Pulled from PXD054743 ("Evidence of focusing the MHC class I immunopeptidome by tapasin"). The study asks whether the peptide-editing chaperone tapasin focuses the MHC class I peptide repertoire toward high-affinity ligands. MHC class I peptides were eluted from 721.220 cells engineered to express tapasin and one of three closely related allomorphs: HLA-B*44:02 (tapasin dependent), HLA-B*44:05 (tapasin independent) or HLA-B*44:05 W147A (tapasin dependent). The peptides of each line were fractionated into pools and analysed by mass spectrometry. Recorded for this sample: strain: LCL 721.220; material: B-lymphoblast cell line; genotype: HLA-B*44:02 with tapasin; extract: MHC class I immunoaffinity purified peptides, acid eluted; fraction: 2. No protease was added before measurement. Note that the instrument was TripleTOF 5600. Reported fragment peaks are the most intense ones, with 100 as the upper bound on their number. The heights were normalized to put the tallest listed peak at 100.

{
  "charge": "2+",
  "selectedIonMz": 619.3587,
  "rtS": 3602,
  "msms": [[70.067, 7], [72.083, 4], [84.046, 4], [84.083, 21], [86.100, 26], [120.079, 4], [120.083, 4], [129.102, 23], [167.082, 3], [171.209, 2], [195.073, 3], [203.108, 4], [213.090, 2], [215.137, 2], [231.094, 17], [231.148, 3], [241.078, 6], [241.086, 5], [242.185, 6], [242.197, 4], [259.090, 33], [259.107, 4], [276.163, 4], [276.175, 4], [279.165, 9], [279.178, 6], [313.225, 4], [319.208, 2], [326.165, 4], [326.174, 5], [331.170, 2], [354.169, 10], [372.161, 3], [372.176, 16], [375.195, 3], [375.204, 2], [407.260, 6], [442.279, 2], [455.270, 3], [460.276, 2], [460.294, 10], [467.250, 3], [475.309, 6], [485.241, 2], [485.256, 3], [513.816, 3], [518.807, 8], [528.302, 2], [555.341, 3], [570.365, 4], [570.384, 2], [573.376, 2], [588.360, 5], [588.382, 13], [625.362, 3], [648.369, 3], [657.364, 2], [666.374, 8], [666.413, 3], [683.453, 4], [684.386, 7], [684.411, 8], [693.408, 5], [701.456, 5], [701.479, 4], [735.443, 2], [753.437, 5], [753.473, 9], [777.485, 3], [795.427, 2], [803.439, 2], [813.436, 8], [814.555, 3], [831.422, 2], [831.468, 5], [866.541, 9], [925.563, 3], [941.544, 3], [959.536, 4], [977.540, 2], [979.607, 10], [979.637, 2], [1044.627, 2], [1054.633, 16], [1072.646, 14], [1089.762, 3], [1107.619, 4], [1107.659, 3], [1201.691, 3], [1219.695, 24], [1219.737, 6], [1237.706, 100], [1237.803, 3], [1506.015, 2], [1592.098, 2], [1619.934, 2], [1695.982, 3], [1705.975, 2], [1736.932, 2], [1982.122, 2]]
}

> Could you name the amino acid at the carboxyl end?
F, phenylalanine.

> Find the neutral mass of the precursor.
1236.703 Da, from (m/z − 1.00728) × 2.

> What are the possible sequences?
1) EEILKAFKLF (almost certain)

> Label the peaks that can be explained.
120.079 -> imm(F), 231.094 -> a_2+, 241.078 -> b_2-H2O+, 259.090 -> b_2+, 279.165 -> y_2+, 354.169 -> b_3-H2O+, 372.176 -> b_3+, 407.260 -> y_3+, 467.250 -> b_4-H2O+, 485.256 -> b_4+, 528.302 -> b_9-NH3++, 625.362 -> y_5+, 666.374 -> b_6-H2O+, 684.386 -> b_6+, 753.473 -> y_6+, 813.436 -> b_7-H2O+, 831.468 -> b_7+, 866.541 -> y_7+, 941.544 -> b_8-H2O+, 959.536 -> b_8+, 979.637 -> y_8+, 1054.633 -> b_9-H2O+, 1072.646 -> b_9+, 1237.706 -> parent+

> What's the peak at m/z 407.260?
m/z: 407.260 | Ion: y_3+ | Description: the last 3 residues (KLF), charge 1+

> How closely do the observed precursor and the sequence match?
Compared with the calculated m/z (619.3632), the error amounts to -7.2 ppm.